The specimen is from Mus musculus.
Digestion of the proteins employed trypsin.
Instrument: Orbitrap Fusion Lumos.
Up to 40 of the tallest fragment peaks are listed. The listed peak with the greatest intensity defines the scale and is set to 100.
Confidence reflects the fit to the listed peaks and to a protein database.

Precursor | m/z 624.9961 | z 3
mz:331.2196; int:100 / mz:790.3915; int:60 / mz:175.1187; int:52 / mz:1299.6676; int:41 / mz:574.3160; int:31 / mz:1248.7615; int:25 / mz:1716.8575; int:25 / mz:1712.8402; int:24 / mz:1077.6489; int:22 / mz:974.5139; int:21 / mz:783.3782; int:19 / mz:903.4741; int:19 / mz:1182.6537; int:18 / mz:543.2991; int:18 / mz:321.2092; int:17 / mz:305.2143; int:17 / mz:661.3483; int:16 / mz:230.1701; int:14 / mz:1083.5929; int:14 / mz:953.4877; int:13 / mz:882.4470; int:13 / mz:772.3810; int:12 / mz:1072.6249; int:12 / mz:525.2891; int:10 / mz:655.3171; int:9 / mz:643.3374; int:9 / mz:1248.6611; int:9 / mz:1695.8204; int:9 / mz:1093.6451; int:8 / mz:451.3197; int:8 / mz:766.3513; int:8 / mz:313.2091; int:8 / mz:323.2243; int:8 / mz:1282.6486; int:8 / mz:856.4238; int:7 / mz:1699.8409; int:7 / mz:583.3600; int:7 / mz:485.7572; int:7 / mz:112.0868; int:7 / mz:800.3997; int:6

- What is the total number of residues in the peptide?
  The peptide is 14 residues long.

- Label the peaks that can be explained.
  175.1187  y1
331.2196  y2
543.2991  y4
800.3997  y6
485.7572  y8++
1083.5929  y9
1299.6676  y11
574.3160  b3
661.3483  b4
790.3915  b5
903.4741  b6
974.5139  b7
313.2091  y2-H2O
525.2891  y4-H2O
655.3171  y5-NH3
783.3782  y6-NH3
882.4470  y7-NH3
953.4877  y8-NH3
1282.6486  y11-NH3
643.3374  b4-H2O
772.3810  b5-H2O
112.0868  immonium R-NH3
305.2143  tag ion

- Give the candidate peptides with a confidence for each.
  [TMTpro]-PGDSELAVQEPDRR
Reliability: almost certain, 99%
Close rivals: n/a

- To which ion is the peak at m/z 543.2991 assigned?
  The ion y4 accounts for m/z 543.2991: the last 4 residues (PDRR), charge 1+.

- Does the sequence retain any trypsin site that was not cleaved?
  1; cleavage was missed after R13.